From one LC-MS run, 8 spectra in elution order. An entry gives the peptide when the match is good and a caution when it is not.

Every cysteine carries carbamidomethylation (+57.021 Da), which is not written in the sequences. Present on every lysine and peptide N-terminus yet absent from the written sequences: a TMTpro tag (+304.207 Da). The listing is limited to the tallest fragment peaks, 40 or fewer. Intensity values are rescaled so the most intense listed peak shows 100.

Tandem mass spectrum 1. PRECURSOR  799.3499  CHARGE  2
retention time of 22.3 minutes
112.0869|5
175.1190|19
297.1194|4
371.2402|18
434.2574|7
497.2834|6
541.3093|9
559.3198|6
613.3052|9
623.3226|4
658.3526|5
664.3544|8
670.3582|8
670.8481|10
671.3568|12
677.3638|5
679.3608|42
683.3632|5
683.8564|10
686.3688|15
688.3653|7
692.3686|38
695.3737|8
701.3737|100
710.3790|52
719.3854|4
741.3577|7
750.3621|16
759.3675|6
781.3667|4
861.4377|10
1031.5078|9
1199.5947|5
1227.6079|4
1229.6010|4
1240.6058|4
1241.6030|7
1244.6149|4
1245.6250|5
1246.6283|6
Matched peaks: 112.0869 is immonium R-17, 175.1190 is y1, 371.2402 is y3, 434.2574 is b1, 541.3093 is y5-98, 750.3621 is parent-98(2+), 861.4377 is b5-98
Match: ES[+79.9663]SRDTS[+79.9663]PVR
Certainty: 45%
Not ruled out: ESS[+79.9663]RDTS[+79.9663]PVR 30%; ES[+79.9663]SRDT[+79.9663]SPVR 5%; ESS[+79.9663]RDT[+79.9663]SPVR 5%
The site of the modification is ambiguous.

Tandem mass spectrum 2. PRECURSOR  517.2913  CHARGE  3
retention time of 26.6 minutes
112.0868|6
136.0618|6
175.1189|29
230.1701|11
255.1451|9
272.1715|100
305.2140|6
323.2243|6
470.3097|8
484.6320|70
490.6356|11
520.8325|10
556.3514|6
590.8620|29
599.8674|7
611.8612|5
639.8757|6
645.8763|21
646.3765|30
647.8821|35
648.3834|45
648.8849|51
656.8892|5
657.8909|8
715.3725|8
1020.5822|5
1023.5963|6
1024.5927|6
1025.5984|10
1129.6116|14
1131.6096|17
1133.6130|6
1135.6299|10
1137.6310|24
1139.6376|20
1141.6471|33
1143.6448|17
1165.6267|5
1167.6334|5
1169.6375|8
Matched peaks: 112.0868 is immonium R-17, 175.1189 is y1, 255.1451 is y2-17, 272.1715 is y2, 305.2140 is cleaved tag, 470.3097 is b3(2+), 484.6320 is parent-98(3+), 520.8325 is b4(2+), 556.3514 is b5(2+), 590.8620 is b6-98(2+), 715.3725 is y7-98
Match: KTTTAS[+79.9663]PR
Certainty: 99%
Error: -0.1 ppm

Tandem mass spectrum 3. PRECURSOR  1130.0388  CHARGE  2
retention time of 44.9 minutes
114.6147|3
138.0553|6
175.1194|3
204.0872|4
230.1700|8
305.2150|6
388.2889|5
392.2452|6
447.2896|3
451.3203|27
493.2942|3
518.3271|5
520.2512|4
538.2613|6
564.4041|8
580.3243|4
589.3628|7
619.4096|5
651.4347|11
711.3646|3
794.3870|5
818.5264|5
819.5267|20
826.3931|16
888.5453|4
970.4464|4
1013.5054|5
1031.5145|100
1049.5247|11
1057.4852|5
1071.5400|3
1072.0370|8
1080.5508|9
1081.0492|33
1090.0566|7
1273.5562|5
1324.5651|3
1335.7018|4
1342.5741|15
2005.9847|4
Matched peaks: 305.2150 is cleaved tag, 392.2452 is b1, 451.3203 is y1, 493.2942 is b2, 564.4041 is y2, 580.3243 is b3, 651.4347 is y3, 711.3646 is b4, 819.5267 is y5, 826.3931 is b5, 888.5453 is y6-98, 970.4464 is b7, 1057.4852 is b8, 1081.0492 is parent-98(2+), 1273.5562 is b10, 1335.7018 is y11-98, 1342.5741 is b11-98
Match: STSMDSGSSES[+79.9663]PASLK
Certainty: 99%
Error: -0.2 ppm

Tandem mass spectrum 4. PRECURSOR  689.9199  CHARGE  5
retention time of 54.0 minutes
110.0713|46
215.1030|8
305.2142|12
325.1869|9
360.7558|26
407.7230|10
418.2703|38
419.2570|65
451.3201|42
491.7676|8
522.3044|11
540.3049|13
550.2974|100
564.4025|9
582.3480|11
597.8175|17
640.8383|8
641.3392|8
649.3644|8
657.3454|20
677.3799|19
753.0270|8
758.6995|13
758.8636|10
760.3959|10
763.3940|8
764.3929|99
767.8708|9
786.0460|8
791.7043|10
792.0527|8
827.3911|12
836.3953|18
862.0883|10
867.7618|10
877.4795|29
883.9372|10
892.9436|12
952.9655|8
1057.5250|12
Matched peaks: 110.0713 is immonium H, 215.1030 is internal-VD, 305.2142 is cleaved tag, 360.7558 is y3(2+), 418.2703 is y4(2+), 419.2570 is b1, 451.3201 is y1, 522.3044 is a2, 540.3049 is y6(2+), 550.2974 is b2, 564.4025 is y2, 597.8175 is y7(2+), 649.3644 is b3, 764.3929 is b4, 877.4795 is b5
Match: NMVDLVNTHHLHS[+79.9663]S[+79.9663]SDDEDDRLK
Certainty: 20%
Not ruled out: NMVDLVNTHHLHS[+79.9663]SS[+79.9663]DDEDDRLK 20%; NMVDLVNT[+79.9663]HHLHS[+79.9663]SSDDEDDRLK 15%; NMVDLVNTHHLHSS[+79.9663]S[+79.9663]DDEDDRLK 15%; something unlisted 30%
The site of the modification is ambiguous.

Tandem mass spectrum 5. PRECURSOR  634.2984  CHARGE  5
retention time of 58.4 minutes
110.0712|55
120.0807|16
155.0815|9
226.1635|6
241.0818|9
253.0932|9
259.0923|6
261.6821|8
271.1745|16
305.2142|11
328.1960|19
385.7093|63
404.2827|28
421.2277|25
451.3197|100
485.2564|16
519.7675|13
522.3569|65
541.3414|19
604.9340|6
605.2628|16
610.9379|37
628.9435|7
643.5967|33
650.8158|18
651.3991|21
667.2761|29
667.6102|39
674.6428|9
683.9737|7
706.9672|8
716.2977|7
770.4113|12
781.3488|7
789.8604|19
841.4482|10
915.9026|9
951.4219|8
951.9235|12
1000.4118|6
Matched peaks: 110.0712 is immonium H, 120.0807 is immonium F, 226.1635 is y1(2+), 241.0818 is internal-EE-18, 253.0932 is internal-DH, 259.0923 is internal-EE, 261.6821 is y2(2+), 271.1745 is b2(2+), 305.2142 is cleaved tag, 328.1960 is b3(2+), 385.7093 is b4(2+), 404.2827 is b1, 421.2277 is b5(2+), 451.3197 is y1, 485.2564 is b6(2+), 519.7675 is b7-98(2+), 522.3569 is y2, 541.3414 is b2, 643.5967 is b13(3+), 650.8158 is b9-98(2+), 651.3991 is y3, 667.2761 is b14(3+), 667.6102 is b14(3+)+i, 716.2977 is b15(3+), 770.4113 is b4, 789.8604 is b11-98(2+), 841.4482 is b5, 915.9026 is b13-98(2+), 951.4219 is b14-98(2+), 951.9235 is b14-98(2+)+i, 1000.4118 is b14(2+)
Match: VHNDAQS[+79.9663]FDYDHDAFLGAEEAK
Certainty: 99%
Error: +0.8 ppm

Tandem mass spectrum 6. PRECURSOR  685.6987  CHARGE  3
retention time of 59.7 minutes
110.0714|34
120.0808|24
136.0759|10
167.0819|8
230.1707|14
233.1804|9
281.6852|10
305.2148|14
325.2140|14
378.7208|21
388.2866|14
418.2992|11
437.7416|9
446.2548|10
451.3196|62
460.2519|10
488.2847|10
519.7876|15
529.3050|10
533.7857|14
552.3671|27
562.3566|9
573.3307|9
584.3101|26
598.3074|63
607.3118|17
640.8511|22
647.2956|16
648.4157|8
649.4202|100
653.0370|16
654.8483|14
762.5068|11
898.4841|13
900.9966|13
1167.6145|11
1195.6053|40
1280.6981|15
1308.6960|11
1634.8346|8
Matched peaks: 120.0808 is immonium F, 136.0759 is immonium Y, 305.2148 is cleaved tag, 325.2140 is y3(2+), 378.7208 is b4-98(2+), 451.3196 is y1, 460.2519 is b5-98(2+), 533.7857 is b6-98(2+), 552.3671 is y2, 573.3307 is b2-17, 598.3074 is b7-98(2+), 647.2956 is b7(2+), 649.4202 is y3, 653.0370 is parent-98(3+), 654.8483 is b8-98(2+), 762.5068 is y4, 1195.6053 is b7-98, 1308.6960 is b8-98
Match: REPS[+79.9663]YFEIPTK
Certainty: 99%
Error: +0.4 ppm

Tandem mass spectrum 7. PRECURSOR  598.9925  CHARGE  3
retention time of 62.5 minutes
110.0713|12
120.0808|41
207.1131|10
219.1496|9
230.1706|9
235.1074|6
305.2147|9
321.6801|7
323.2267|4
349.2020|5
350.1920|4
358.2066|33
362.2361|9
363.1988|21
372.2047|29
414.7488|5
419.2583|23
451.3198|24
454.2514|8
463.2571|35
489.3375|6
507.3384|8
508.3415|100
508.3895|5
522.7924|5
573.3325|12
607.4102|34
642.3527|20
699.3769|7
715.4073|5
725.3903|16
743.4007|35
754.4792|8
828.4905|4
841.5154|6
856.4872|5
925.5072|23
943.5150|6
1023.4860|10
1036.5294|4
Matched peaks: 120.0808 is immonium F, 207.1131 is internal-SF-28, 235.1074 is internal-SF, 305.2147 is cleaved tag, 362.2361 is b1, 419.2583 is b2, 451.3198 is y1, 508.3415 is y2, 573.3325 is b4, 607.4102 is y3, 642.3527 is b5-98, 743.4007 is b6-98, 754.4792 is y4, 841.5154 is y5, 856.4872 is b7-98, 943.5150 is b8-98, 1023.4860 is b8-18
Match: GGPGS[+79.9663]TLSFVGK
Certainty: 90%
Not ruled out: GGPGST[+79.9663]LSFVGK 5%
The site of the modification is ambiguous.
Error: -1.0 ppm

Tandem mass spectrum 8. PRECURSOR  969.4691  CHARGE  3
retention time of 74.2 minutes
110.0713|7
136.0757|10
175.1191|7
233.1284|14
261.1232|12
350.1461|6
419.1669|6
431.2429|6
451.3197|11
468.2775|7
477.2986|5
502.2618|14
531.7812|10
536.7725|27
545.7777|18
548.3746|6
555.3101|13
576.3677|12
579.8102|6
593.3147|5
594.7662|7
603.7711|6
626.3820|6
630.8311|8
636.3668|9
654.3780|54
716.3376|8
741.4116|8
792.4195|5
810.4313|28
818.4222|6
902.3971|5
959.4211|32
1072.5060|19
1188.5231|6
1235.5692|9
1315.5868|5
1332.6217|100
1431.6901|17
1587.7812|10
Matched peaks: 136.0757 is immonium Y, 175.1191 is y1, 233.1284 is internal-PY-28, 261.1232 is internal-PY, 468.2775 is b1, 555.3101 is b2, 626.3820 is a3, 636.3668 is b3-18, 654.3780 is b3, 716.3376 is y5, 741.4116 is b4, 810.4313 is b5-98, 902.3971 is y7, 959.4211 is y8, 1072.5060 is y9, 1188.5231 is b8-18, 1235.5692 is y10, 1315.5868 is y11-17, 1332.6217 is y11, 1431.6901 is y12, 1587.7812 is y14
Match: YSVSS[+79.9663]PNSLGVVPYLGGEQSYYR
Certainty: 98%
Error: -0.2 ppm

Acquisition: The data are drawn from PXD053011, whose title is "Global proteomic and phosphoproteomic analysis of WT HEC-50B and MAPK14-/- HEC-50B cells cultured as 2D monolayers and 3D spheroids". The sample is from Homo sapiens. Recorded for this sample: strain: HEC-50B; material: cells; time: 12 days culture; extract: phosphopeptides (Fe-NTA enrichment); mixed conditions: wild type and MAPK14 knockout, 2D monolayer and 3D spheroid; fraction: 1. Enzyme used for proteolysis: trypsin. The fragmentation method was HCD, and the measurements were made on Orbitrap Exploris 480.